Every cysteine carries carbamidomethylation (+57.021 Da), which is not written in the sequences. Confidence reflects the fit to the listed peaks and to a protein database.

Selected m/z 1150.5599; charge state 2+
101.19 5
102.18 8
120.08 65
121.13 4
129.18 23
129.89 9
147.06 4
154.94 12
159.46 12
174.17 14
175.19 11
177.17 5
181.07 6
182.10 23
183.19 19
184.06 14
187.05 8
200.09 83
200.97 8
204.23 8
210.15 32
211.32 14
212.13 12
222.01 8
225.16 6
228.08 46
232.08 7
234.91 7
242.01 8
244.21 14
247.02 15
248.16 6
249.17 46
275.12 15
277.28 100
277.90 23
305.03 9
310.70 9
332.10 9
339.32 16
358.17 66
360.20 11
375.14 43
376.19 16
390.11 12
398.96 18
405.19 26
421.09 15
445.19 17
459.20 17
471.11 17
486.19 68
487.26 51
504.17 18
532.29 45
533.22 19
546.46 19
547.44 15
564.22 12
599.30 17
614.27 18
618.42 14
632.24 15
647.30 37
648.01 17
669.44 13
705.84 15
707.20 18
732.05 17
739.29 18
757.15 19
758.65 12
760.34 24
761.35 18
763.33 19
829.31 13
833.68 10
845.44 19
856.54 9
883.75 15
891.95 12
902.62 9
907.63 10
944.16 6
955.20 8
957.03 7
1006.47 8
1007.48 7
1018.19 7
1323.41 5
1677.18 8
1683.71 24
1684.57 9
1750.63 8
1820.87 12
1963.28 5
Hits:
1. QVFEISSGEGFLDMIDKEQK: 99%
PTMs: none
Precursor error: +0.4 ppm
Cleavages seen: 10 of 19
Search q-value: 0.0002
Residues the ladder does not order: Q1-V2, S6-L12, D13-M14, K17-E18
Assignments:
- a1, 101.19
- immonium F, 120.08
- y1, 147.06
- a2, 200.09
- b2-H2O, 210.15
- b2, 228.08
- y2, 275.12
- b3-NH3, 358.17
- b3, 375.14
- b4-H2O, 486.19
- b4, 504.17
- y4, 532.29
- y4 isotope, 533.22
- b5-H2O, 599.30
- y5, 647.30
- y6, 760.34
- a7, 763.33
- y8, 1006.47
- y15, 1683.71
- y15 isotope, 1684.57
- b16-H2O, 1750.63

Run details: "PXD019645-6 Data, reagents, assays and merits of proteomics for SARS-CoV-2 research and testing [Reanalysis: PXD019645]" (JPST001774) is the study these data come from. Cell line lysates digested to peptides, analysed on an Orbitrap Fusion Lumos; includes stable isotope labelled and PRM assays; these runs are reprocessed search results. Cleavage enzyme: trypsin. The spectra were recorded on Orbitrap Fusion Lumos. MS2 resolution: low (0.5 m/z tolerance).